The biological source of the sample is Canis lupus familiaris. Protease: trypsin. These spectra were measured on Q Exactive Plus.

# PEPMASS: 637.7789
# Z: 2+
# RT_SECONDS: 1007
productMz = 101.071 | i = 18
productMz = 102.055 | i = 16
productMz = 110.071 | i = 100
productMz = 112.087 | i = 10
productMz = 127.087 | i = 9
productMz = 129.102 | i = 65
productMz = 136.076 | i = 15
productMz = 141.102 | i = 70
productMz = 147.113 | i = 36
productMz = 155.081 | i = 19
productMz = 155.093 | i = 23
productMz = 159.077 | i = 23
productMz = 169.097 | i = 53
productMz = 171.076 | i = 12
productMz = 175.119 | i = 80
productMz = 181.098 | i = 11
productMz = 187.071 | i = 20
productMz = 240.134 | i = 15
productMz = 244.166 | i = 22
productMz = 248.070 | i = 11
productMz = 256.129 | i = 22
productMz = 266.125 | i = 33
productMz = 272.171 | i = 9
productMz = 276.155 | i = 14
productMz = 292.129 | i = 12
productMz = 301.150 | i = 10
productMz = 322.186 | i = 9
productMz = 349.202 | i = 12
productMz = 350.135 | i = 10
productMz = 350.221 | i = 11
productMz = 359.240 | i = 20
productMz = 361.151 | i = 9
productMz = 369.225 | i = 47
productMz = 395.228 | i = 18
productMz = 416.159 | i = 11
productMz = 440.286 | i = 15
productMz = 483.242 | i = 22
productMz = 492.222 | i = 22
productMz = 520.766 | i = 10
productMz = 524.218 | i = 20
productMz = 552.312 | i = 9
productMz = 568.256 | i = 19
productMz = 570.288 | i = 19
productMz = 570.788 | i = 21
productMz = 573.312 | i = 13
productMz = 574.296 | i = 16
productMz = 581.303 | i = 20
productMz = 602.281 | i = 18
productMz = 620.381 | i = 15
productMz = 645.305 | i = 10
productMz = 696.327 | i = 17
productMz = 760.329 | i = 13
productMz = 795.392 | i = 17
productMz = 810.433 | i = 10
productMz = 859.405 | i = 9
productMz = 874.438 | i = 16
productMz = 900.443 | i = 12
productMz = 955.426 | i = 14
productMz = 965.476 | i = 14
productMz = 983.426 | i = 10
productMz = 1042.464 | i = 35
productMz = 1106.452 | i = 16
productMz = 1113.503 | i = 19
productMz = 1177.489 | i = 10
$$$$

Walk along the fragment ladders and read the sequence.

From precursor m/z 637.7789 and charge 2+, the neutral mass comes to 1273.543 Da.

y ladder, starting at 19.018 for water plus a proton, read from the C-terminus:
y1 175.119: +156.101 = R
y2 272.171: +97.052 = P
y3 369.225: +97.054 = P
y5 645.305: +276.080 = possibly E + M(+15.99) (order not shown)
y6 760.329: +115.024 = D
y7 859.405: +99.076 = V
y9 1106.452: +247.047 = possibly C(+57.02) + S (order not shown)
y10 1177.489: +71.037 = A
Final y -> MH+: 97.06 = P

b series, read from the N-terminus, beginning at a proton (1.007):
b2 169.097: +168.090 = possibly A + P (order not shown)
b3 256.129: +87.032 = S
b4 416.159: +160.030 = C(+57.02)

From these steps alone: PASC[Carbamidomethyl]VD[276.080 Da]PPR.

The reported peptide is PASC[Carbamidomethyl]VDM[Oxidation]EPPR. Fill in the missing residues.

276.080: M[Oxidation]E, 276.078 by calculation
Peptide mass: 1273.543 Da (calculated).

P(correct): 0.99
Fragment ions:
175.119 → y1
272.171 → y2
369.225 → y3
645.305 → y5
760.329 → y6
859.405 → y7
1106.452 → y9
1177.489 → y10
169.097 → b2
256.129 → b3
416.159 → b4
581.303 → y5-CH4SO
696.327 → y6-CH4SO
955.426 → y8-CH4SO
1042.464 → y9-CH4SO
1113.503 → y10-CH4SO
141.102 → a2
102.055 → Imm-E
112.087 → Imm-R-NH3